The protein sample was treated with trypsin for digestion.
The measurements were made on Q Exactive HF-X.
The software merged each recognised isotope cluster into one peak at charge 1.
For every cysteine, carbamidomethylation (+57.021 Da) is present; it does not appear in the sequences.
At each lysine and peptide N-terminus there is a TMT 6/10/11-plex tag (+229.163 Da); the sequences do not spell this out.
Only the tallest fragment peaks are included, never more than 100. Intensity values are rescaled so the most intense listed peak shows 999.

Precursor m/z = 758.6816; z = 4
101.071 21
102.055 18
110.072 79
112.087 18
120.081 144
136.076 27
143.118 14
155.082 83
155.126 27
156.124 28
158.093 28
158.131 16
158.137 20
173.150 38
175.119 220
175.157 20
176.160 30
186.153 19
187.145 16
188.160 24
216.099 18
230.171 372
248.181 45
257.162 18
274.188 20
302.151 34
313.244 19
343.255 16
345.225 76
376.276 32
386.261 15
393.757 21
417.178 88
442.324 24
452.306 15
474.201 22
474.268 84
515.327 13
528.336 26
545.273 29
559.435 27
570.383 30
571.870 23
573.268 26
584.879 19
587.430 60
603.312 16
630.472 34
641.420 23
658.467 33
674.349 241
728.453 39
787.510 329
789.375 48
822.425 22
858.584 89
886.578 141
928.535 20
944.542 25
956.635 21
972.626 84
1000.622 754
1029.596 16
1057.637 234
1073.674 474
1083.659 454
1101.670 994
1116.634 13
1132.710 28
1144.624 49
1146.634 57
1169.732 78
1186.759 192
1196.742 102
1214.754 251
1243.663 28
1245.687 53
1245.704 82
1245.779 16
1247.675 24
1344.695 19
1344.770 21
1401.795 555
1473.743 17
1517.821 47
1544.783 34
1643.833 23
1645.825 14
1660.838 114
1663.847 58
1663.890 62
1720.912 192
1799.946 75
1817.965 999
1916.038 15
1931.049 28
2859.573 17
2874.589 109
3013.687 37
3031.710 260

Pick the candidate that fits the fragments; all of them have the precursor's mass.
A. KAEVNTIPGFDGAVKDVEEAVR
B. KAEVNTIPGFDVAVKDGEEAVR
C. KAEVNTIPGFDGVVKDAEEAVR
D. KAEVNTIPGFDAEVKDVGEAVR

KAEVNTIPGFDGVVKDAEEAVR, option C.

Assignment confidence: secure
Labelled peaks: 102.055 [imm E], 112.087 [imm R-NH3], 120.081 [imm F], 155.082 [int. PG], 158.093 [y1-NH3], 175.119 [y1], 216.099 [int. NT], 230.171 [tag ion], 257.162 [y2-NH3], 274.188 [y2], 302.151 [int. PGF], 345.225 [y3], 417.178 [int. PGFD], 474.201 [int. PGFDG], 474.268 [y4], 559.435 [a1], 573.268 [int. PGFDGV], 587.430 [b1], 603.312 [y5], 630.472 [a2], 658.467 [b2], 674.349 [y6], 787.510 [b3], 789.375 [y7], 858.584 [a4], 886.578 [b4], 972.626 [a5], 1000.622 [b5], 1073.674 [a6], 1083.659 [b6-H2O], 1101.670 [b6], 1146.634 [y8], 1186.759 [a7], 1196.742 [b7-H2O], 1214.754 [b7], 1245.704 [y9], 1344.770 [y10], 1401.795 [y11], 1663.890 [y13], 1720.912 [y14], 1799.946 [y15-H2O], 1817.965 [y15], 1931.049 [y16], 3031.710 [precursor]